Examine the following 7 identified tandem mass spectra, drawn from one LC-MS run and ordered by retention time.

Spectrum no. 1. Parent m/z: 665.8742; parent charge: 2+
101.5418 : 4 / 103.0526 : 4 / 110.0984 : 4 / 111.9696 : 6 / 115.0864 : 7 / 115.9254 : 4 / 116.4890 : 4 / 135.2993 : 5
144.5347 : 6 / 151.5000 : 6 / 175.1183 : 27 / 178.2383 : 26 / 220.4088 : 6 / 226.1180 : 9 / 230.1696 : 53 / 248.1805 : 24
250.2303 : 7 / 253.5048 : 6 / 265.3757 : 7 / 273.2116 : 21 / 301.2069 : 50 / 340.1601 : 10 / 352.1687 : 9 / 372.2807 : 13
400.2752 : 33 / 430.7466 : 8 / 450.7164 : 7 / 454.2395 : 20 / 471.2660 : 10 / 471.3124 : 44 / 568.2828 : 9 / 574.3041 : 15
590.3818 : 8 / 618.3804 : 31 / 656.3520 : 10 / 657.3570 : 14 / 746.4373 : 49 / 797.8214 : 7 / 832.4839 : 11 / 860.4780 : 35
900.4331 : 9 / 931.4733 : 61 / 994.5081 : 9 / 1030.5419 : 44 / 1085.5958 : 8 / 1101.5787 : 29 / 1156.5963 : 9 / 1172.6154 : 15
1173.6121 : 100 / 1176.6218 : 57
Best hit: [TMT6plex]-AVAFQNPQAR, probability 99%
Intensity explained: 58%
Cleavages seen: 8 of 9
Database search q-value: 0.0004
Explained peaks:
101.5418 : 4 ? / 103.0526 : 4 ? / 110.0984 : 4 ? / 111.9696 : 6 ? / 115.0864 : 7 ? / 115.9254 : 4 ? / 116.4890 : 4 ? / 135.2993 : 5 ?
144.5347 : 6 ? / 151.5000 : 6 ? / 175.1183 : 27 y1 / 178.2383 : 26 ? / 220.4088 : 6 ? / 226.1180 : 9 internal PQ / 230.1696 : 53 whole tag / 248.1805 : 24 ?
250.2303 : 7 ? / 253.5048 : 6 ? / 265.3757 : 7 ? / 273.2116 : 21 a1 / 301.2069 : 50 b1 / 340.1601 : 10 internal QNP / 352.1687 : 9 ? / 372.2807 : 13 a2
400.2752 : 33 b2 / 430.7466 : 8 ? / 450.7164 : 7 ? / 454.2395 : 20 y4-17 / 471.2660 : 10 y4 / 471.3124 : 44 b3 / 568.2828 : 9 y5-17 / 574.3041 : 15 ?
590.3818 : 8 a4 / 618.3804 : 31 b4 / 656.3520 : 10 ? / 657.3570 : 14 precursor-17^2+ / 746.4373 : 49 b5 / 797.8214 : 7 ? / 832.4839 : 11 a6 / 860.4780 : 35 b6
900.4331 : 9 ? / 931.4733 : 61 y8 / 994.5081 : 9 ? / 1030.5419 : 44 y9 / 1085.5958 : 8 b8 / 1101.5787 : 29 ? / 1156.5963 : 9 ? / 1172.6154 : 15 ?
1173.6121 : 100 ? / 1176.6218 : 57 ?

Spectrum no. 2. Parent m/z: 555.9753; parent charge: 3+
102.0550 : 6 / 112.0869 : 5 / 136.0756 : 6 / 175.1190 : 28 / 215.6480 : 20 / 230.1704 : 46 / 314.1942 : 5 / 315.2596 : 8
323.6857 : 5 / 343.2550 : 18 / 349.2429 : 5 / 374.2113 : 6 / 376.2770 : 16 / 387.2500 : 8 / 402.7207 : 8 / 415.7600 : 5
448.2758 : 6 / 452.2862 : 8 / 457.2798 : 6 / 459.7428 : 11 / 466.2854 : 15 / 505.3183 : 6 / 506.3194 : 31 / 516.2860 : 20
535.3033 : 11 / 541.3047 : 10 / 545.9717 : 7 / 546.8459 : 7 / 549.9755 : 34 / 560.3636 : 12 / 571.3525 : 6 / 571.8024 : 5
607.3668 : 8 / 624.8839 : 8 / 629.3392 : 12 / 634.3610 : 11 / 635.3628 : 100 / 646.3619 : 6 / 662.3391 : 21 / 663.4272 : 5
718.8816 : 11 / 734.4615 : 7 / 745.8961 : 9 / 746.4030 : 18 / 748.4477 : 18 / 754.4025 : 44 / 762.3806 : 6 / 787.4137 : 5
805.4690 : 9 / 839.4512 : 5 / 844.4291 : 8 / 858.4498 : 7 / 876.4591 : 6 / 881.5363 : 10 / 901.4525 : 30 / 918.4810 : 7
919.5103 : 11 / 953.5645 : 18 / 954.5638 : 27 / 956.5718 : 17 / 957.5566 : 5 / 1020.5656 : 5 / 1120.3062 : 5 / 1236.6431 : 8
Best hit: [TMT6plex]-LYEIGGGTSEVRR, probability 99%
Intensity explained: 62%
Cleavages seen: 10 of 12
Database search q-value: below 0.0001
Explained peaks:
102.0550 : 6 imm. E / 112.0869 : 5 imm. R-17 / 136.0756 : 6 imm. Y / 175.1190 : 28 y1 / 215.6480 : 20 y3^2+ / 230.1704 : 46 whole tag / 314.1942 : 5 y2-17 / 315.2596 : 8 a1
323.6857 : 5 y5^2+ / 343.2550 : 18 b1 / 349.2429 : 5 ? / 374.2113 : 6 y6^2+ / 376.2770 : 16 ? / 387.2500 : 8 ? / 402.7207 : 8 y7^2+ / 415.7600 : 5 ?
448.2758 : 6 ? / 452.2862 : 8 ? / 457.2798 : 6 ? / 459.7428 : 11 y9^2+ / 466.2854 : 15 ? / 505.3183 : 6 ? / 506.3194 : 31 b2 / 516.2860 : 20 y10^2+
535.3033 : 11 ? / 541.3047 : 10 ? / 545.9717 : 7 ? / 546.8459 : 7 ? / 549.9755 : 34 precursor-18^3+ / 560.3636 : 12 ? / 571.3525 : 6 ? / 571.8024 : 5 y11-18^2+
607.3668 : 8 a3 / 624.8839 : 8 ? / 629.3392 : 12 y5-17 / 634.3610 : 11 ? / 635.3628 : 100 b3 / 646.3619 : 6 y5 / 662.3391 : 21 y12^2+ / 663.4272 : 5 ?
718.8816 : 11 ? / 734.4615 : 7 ? / 745.8961 : 9 ? / 746.4030 : 18 b12^2+ / 748.4477 : 18 b4 / 754.4025 : 44 ? / 762.3806 : 6 ? / 787.4137 : 5 y7-17
805.4690 : 9 b5 / 839.4512 : 5 ? / 844.4291 : 8 y8-17 / 858.4498 : 7 ? / 876.4591 : 6 ? / 881.5363 : 10 ? / 901.4525 : 30 y9-17 / 918.4810 : 7 y9
919.5103 : 11 b7 / 953.5645 : 18 ? / 954.5638 : 27 ? / 956.5718 : 17 ? / 957.5566 : 5 ? / 1020.5656 : 5 b8 / 1120.3062 : 5 ? / 1236.6431 : 8 b10

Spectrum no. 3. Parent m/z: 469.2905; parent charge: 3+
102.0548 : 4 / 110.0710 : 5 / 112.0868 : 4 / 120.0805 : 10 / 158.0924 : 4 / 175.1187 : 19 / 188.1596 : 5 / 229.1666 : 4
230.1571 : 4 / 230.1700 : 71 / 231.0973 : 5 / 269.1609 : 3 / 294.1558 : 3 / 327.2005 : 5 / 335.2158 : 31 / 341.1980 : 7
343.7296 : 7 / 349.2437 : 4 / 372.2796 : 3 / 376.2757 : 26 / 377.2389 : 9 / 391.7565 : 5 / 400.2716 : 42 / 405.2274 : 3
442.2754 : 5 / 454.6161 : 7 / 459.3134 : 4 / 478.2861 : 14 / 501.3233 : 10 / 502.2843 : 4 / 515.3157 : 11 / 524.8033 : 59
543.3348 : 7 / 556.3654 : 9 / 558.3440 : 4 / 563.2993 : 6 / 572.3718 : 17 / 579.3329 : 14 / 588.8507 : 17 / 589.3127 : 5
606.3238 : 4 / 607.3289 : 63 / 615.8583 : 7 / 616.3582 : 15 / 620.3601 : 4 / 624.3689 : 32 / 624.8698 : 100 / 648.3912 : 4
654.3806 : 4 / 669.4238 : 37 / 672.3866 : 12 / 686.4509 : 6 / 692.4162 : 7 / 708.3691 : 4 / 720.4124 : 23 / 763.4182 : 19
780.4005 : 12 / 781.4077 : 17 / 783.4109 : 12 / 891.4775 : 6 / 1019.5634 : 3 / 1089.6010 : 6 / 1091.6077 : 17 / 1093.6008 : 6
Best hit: [TMT6plex]-FTELPGRK[TMT6plex], probability 98%
Intensity explained: 46%
Cleavages seen: 5 of 7
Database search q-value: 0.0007
Explained peaks:
102.0548 : 4 imm. E / 110.0710 : 5 ? / 112.0868 : 4 imm. R-17 / 120.0805 : 10 imm. F / 158.0924 : 4 ? / 175.1187 : 19 ? / 188.1596 : 5 ? / 229.1666 : 4 ?
230.1571 : 4 ? / 230.1700 : 71 whole tag / 231.0973 : 5 ? / 269.1609 : 3 ? / 294.1558 : 3 ? / 327.2005 : 5 ? / 335.2158 : 31 y4-17^2+ / 341.1980 : 7 ?
343.7296 : 7 y4^2+ / 349.2437 : 4 a1 / 372.2796 : 3 ? / 376.2757 : 26 y1 / 377.2389 : 9 b1 / 391.7565 : 5 y5-17^2+ / 400.2716 : 42 y5^2+ / 405.2274 : 3 ?
442.2754 : 5 ? / 454.6161 : 7 ? / 459.3134 : 4 ? / 478.2861 : 14 b2 / 501.3233 : 10 ? / 502.2843 : 4 ? / 515.3157 : 11 y7^2+ / 524.8033 : 59 ?
543.3348 : 7 ? / 556.3654 : 9 ? / 558.3440 : 4 ? / 563.2993 : 6 ? / 572.3718 : 17 y3-17 / 579.3329 : 14 a3 / 588.8507 : 17 ? / 589.3127 : 5 b3-18
606.3238 : 4 ? / 607.3289 : 63 b3 / 615.8583 : 7 ? / 616.3582 : 15 ? / 620.3601 : 4 ? / 624.3689 : 32 ? / 624.8698 : 100 ? / 648.3912 : 4 ?
654.3806 : 4 ? / 669.4238 : 37 y4-17 / 672.3866 : 12 ? / 686.4509 : 6 y4 / 692.4162 : 7 a4 / 708.3691 : 4 ? / 720.4124 : 23 b4 / 763.4182 : 19 ?
780.4005 : 12 ? / 781.4077 : 17 ? / 783.4109 : 12 ? / 891.4775 : 6 ? / 1019.5634 : 3 ? / 1089.6010 : 6 ? / 1091.6077 : 17 ? / 1093.6008 : 6 ?

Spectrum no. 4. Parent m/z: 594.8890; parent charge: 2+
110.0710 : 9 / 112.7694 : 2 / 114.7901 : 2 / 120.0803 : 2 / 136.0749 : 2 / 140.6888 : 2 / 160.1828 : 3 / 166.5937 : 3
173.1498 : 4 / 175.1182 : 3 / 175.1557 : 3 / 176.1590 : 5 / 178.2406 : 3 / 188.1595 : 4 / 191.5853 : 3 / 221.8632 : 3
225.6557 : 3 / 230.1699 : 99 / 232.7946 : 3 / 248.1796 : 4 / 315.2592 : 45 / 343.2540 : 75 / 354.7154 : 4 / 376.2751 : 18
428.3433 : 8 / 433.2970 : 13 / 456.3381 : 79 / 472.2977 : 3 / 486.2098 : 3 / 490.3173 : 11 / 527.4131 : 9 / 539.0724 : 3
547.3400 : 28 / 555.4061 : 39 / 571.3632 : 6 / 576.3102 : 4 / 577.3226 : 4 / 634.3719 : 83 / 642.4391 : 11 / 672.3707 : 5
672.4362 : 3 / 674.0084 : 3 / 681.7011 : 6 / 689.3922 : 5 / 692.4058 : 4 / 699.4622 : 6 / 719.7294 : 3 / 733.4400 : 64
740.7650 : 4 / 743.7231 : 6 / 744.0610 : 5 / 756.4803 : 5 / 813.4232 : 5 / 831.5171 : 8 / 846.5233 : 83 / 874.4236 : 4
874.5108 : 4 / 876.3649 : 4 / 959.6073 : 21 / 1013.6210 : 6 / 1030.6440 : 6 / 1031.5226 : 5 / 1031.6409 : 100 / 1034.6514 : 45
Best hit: [TMT6plex]-ILVSGGGK[TMT6plex], probability 99%
Intensity explained: 66%
Cleavages seen: 7 of 7
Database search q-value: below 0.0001
Explained peaks:
110.0710 : 9 ? / 112.7694 : 2 ? / 114.7901 : 2 ? / 120.0803 : 2 ? / 136.0749 : 2 ? / 140.6888 : 2 ? / 160.1828 : 3 ? / 166.5937 : 3 ?
173.1498 : 4 ? / 175.1182 : 3 ? / 175.1557 : 3 ? / 176.1590 : 5 ? / 178.2406 : 3 ? / 188.1595 : 4 ? / 191.5853 : 3 ? / 221.8632 : 3 ?
225.6557 : 3 ? / 230.1699 : 99 whole tag / 232.7946 : 3 ? / 248.1796 : 4 ? / 315.2592 : 45 a1 / 343.2540 : 75 b1 / 354.7154 : 4 ? / 376.2751 : 18 y1
428.3433 : 8 a2 / 433.2970 : 13 y2 / 456.3381 : 79 b2 / 472.2977 : 3 ? / 486.2098 : 3 ? / 490.3173 : 11 y3 / 527.4131 : 9 a3 / 539.0724 : 3 ?
547.3400 : 28 y4 / 555.4061 : 39 b3 / 571.3632 : 6 ? / 576.3102 : 4 ? / 577.3226 : 4 ? / 634.3719 : 83 y5 / 642.4391 : 11 b4 / 672.3707 : 5 ?
672.4362 : 3 ? / 674.0084 : 3 ? / 681.7011 : 6 ? / 689.3922 : 5 ? / 692.4058 : 4 ? / 699.4622 : 6 b5 / 719.7294 : 3 ? / 733.4400 : 64 y6
740.7650 : 4 ? / 743.7231 : 6 ? / 744.0610 : 5 ? / 756.4803 : 5 b6 / 813.4232 : 5 ? / 831.5171 : 8 ? / 846.5233 : 83 y7 / 874.4236 : 4 ?
874.5108 : 4 ? / 876.3649 : 4 ? / 959.6073 : 21 ? / 1013.6210 : 6 ? / 1030.6440 : 6 ? / 1031.5226 : 5 ? / 1031.6409 : 100 ? / 1034.6514 : 45 ?

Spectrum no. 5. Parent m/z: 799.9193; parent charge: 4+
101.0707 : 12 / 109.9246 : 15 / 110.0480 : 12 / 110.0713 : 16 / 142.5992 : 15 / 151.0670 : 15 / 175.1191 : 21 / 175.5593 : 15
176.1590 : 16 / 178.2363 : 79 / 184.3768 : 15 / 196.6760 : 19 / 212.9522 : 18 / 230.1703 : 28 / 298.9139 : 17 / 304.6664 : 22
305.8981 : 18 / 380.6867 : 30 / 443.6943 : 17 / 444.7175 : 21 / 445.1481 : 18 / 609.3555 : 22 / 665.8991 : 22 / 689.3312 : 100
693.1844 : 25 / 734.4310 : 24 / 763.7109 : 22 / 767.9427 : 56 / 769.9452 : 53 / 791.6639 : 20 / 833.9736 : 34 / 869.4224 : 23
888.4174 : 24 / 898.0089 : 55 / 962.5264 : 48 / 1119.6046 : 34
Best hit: [TMT6plex]-DTQDAQASQVEQQAHLK[TMT6plex]ELESQVR, probability 90%
Intensity explained: 47%
Cleavages seen: 10 of 23
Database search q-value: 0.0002
Explained peaks:
101.0707 : 12 imm. Q / 109.9246 : 15 ? / 110.0480 : 12 ? / 110.0713 : 16 imm. H / 142.5992 : 15 ? / 151.0670 : 15 ? / 175.1191 : 21 y1 / 175.5593 : 15 ?
176.1590 : 16 ? / 178.2363 : 79 ? / 184.3768 : 15 ? / 196.6760 : 19 ? / 212.9522 : 18 ? / 230.1703 : 28 whole tag / 298.9139 : 17 ? / 304.6664 : 22 ?
305.8981 : 18 ? / 380.6867 : 30 ? / 443.6943 : 17 ? / 444.7175 : 21 ? / 445.1481 : 18 ? / 609.3555 : 22 y8^2+ / 665.8991 : 22 y9^2+ / 689.3312 : 100 b4
693.1844 : 25 ? / 734.4310 : 24 y10^2+ / 763.7109 : 22 ? / 767.9427 : 56 ? / 769.9452 : 53 y11^2+ / 791.6639 : 20 ? / 833.9736 : 34 y12^2+ / 869.4224 : 23 ?
888.4174 : 24 ? / 898.0089 : 55 y13^2+ / 962.5264 : 48 y14^2+ / 1119.6046 : 34 y17^2+

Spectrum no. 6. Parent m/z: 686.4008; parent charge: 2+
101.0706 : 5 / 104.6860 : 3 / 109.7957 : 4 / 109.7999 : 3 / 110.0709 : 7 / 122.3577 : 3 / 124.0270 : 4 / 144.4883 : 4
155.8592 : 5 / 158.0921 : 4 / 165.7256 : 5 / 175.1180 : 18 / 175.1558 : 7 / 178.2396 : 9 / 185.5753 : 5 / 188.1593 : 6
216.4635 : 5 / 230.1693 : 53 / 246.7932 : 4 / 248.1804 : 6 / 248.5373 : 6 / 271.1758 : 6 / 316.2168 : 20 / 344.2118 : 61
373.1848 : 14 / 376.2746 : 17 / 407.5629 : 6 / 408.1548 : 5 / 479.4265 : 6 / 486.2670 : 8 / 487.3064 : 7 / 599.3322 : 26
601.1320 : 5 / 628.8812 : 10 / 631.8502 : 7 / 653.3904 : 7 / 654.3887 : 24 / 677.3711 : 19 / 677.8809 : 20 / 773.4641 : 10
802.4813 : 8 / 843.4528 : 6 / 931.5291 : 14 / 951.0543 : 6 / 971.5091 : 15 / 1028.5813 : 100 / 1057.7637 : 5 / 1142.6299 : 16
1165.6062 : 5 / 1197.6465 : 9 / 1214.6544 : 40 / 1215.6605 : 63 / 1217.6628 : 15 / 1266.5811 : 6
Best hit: [TMT6plex]-NPSAPFQIIR, probability 99%
Intensity explained: 51%
Cleavages seen: 6 of 9
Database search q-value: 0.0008
Explained peaks:
101.0706 : 5 imm. Q / 104.6860 : 3 ? / 109.7957 : 4 ? / 109.7999 : 3 ? / 110.0709 : 7 ? / 122.3577 : 3 ? / 124.0270 : 4 ? / 144.4883 : 4 ?
155.8592 : 5 ? / 158.0921 : 4 y1-17 / 165.7256 : 5 ? / 175.1180 : 18 y1 / 175.1558 : 7 ? / 178.2396 : 9 ? / 185.5753 : 5 ? / 188.1593 : 6 ?
216.4635 : 5 ? / 230.1693 : 53 whole tag / 246.7932 : 4 ? / 248.1804 : 6 ? / 248.5373 : 6 ? / 271.1758 : 6 y2-17 / 316.2168 : 20 a1 / 344.2118 : 61 b1
373.1848 : 14 internal PFQ / 376.2746 : 17 ? / 407.5629 : 6 ? / 408.1548 : 5 ? / 479.4265 : 6 ? / 486.2670 : 8 internal PFQI / 487.3064 : 7 ? / 599.3322 : 26 b4
601.1320 : 5 ? / 628.8812 : 10 ? / 631.8502 : 7 ? / 653.3904 : 7 ? / 654.3887 : 24 ? / 677.3711 : 19 ? / 677.8809 : 20 precursor-17^2+ / 773.4641 : 10 y6
802.4813 : 8 ? / 843.4528 : 6 b6 / 931.5291 : 14 y8 / 951.0543 : 6 ? / 971.5091 : 15 b7 / 1028.5813 : 100 y9 / 1057.7637 : 5 ? / 1142.6299 : 16 ?
1165.6062 : 5 ? / 1197.6465 : 9 ? / 1214.6544 : 40 ? / 1215.6605 : 63 ? / 1217.6628 : 15 ? / 1266.5811 : 6 ?

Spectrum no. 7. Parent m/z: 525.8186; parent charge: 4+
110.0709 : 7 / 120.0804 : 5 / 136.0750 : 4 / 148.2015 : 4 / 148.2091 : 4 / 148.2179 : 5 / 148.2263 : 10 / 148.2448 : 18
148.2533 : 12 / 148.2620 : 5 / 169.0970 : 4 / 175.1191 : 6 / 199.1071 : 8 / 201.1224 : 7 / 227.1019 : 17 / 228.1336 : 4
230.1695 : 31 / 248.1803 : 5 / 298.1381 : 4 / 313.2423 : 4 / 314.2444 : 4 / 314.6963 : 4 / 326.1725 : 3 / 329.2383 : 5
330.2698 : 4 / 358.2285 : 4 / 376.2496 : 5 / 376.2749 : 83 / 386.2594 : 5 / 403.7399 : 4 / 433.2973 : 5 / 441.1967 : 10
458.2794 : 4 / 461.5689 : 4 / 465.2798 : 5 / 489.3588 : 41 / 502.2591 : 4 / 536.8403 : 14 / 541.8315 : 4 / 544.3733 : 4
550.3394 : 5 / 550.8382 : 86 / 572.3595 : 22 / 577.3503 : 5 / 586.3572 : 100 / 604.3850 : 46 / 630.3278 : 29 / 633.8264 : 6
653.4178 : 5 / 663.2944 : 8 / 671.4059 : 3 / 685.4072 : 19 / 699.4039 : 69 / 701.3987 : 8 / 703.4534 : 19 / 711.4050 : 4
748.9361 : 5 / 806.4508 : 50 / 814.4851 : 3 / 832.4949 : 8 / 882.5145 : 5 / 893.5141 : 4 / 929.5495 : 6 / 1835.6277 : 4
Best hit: [TMT6plex]-VEGDLK[TMT6plex]APEVDIK[TMT6plex], probability 99%
Intensity explained: 72%
Cleavages seen: 10 of 12
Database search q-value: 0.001
Explained peaks:
110.0709 : 7 ? / 120.0804 : 5 ? / 136.0750 : 4 ? / 148.2015 : 4 ? / 148.2091 : 4 ? / 148.2179 : 5 ? / 148.2263 : 10 ? / 148.2448 : 18 ?
148.2533 : 12 ? / 148.2620 : 5 ? / 169.0970 : 4 internal AP / 175.1191 : 6 ? / 199.1071 : 8 internal PE-28 / 201.1224 : 7 ? / 227.1019 : 17 internal PE / 228.1336 : 4 ?
230.1695 : 31 whole tag / 248.1803 : 5 ? / 298.1381 : 4 internal APE / 313.2423 : 4 ? / 314.2444 : 4 ? / 314.6963 : 4 ? / 326.1725 : 3 internal PEV / 329.2383 : 5 b1
330.2698 : 4 ? / 358.2285 : 4 ? / 376.2496 : 5 ? / 376.2749 : 83 y1 / 386.2594 : 5 ? / 403.7399 : 4 ? / 433.2973 : 5 ? / 441.1967 : 10 internal PEVD
458.2794 : 4 b2 / 461.5689 : 4 ? / 465.2798 : 5 y6^2+ / 489.3588 : 41 y2 / 502.2591 : 4 ? / 536.8403 : 14 ? / 541.8315 : 4 b6-18^2+ / 544.3733 : 4 ?
550.3394 : 5 ? / 550.8382 : 86 b6^2+ / 572.3595 : 22 ? / 577.3503 : 5 b7-18^2+ / 586.3572 : 100 b7^2+ / 604.3850 : 46 y3 / 630.3278 : 29 b4 / 633.8264 : 6 ?
653.4178 : 5 ? / 663.2944 : 8 ? / 671.4059 : 3 ? / 685.4072 : 19 ? / 699.4039 : 69 b9^2+ / 701.3987 : 8 ? / 703.4534 : 19 y4 / 711.4050 : 4 ?
748.9361 : 5 b10^2+ / 806.4508 : 50 b11^2+ / 814.4851 : 3 y5-18 / 832.4949 : 8 y5 / 882.5145 : 5 ? / 893.5141 : 4 ? / 929.5495 : 6 y6 / 1835.6277 : 4 ?

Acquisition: Taxon: Felis catus. Tissue bead-beaten in RIPA, spiked with beta-lactoglobulin, reduced, alkylated, acetone precipitated, trypsin/Lys-C digested, TMT 6-plex labelled, pooled, RP and SCX cleaned; nanoLC-MS/MS on Orbitrap Fusion Lumos, three injections per TMT set. Enzyme used for proteolysis: trypsin. Spectrometer: Orbitrap Fusion Lumos.